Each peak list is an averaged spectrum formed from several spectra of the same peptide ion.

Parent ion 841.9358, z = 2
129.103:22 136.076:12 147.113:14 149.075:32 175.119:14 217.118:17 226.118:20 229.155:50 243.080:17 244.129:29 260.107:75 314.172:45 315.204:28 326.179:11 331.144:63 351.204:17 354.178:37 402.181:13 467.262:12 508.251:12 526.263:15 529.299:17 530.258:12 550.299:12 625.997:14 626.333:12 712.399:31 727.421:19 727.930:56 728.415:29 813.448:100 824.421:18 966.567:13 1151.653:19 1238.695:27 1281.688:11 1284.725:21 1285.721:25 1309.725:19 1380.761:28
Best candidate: MQAAS(+43.01)GQLQQSHLLK - good
Calculated mass: 1681.8570 Da
Protein: Large ribosomal subunit protein uL29 (rpmC, P0A7M6)
Position in protein: 30-44
Protein's organism: Escherichia coli
Residues the ladder does not order: M1-Q2, G6-Q7, L8-L14
Peak labels:
129.103 22 y1-H2O
136.076 12 unassigned
147.113 14 y1
149.075 32 unassigned
175.119 14 unassigned
217.118 17 unassigned
226.118 20 unassigned
229.155 50 unassigned
243.080 17 b2-NH3
244.129 29 unassigned
260.107 75 b2
314.172 45 unassigned
315.204 28 unassigned
326.179 11 unassigned
331.144 63 b3
351.204 17 unassigned
354.178 37 unassigned
402.181 13 b4
467.262 12 unassigned
508.251 12 unassigned
526.263 15 unassigned
529.299 17 unassigned
530.258 12 unassigned
550.299 12 unassigned
625.997 14 unassigned
626.333 12 unassigned
712.399 31 unassigned
727.421 19 unassigned
727.930 56 unassigned
728.415 29 unassigned
813.448 100 unassigned
824.421 18 unassigned
966.567 13 y8
1151.653 19 y10
1238.695 27 unassigned
1281.688 11 y11
1284.725 21 unassigned
1285.721 25 unassigned
1309.725 19 unassigned
1380.761 28 unassigned

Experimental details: The sample is from Escherichia coli. Which fragmentation method? HCD.